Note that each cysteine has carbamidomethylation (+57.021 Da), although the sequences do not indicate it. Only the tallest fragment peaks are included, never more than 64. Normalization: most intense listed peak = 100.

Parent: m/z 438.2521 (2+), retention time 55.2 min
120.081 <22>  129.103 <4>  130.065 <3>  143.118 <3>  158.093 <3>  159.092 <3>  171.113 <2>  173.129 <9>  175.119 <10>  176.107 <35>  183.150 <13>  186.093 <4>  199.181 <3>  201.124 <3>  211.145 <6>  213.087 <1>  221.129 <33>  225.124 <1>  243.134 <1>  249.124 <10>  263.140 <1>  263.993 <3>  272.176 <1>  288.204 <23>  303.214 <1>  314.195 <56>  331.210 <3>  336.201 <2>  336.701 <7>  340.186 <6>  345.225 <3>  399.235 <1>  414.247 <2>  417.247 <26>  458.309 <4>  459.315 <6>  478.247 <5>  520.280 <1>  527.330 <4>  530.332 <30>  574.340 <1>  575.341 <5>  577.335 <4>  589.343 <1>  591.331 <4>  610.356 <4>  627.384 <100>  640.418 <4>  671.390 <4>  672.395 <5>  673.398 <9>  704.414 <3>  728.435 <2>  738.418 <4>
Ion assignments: immonium F at 120.081, y1-NH3 at 158.093, y1 at 175.119, internal PL-CO at 183.150, internal PL at 211.145, a2 at 221.129, internal LE-H2O at 225.124, internal LE at 243.134, b2 at 249.124, y2 at 288.204, y5++ at 314.195, internal PLE at 340.186, y3-H2O at 399.235, y3 at 417.247, y4 at 530.332, y5-NH3 at 610.356, y5 at 627.384, y6 at 728.435
Potential peptides:
1. FTPLELR, probability 0.99
Modifications: none; Elemental formula: C41H66N10O11; Monoisotopic mass: 874.4913 Da; Share of listed intensity explained: 69%; Bond coverage: 6 of 6; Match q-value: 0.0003

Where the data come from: Protease for the digest: trypsin. Instrument: Q Exactive; fragmentation: HCD.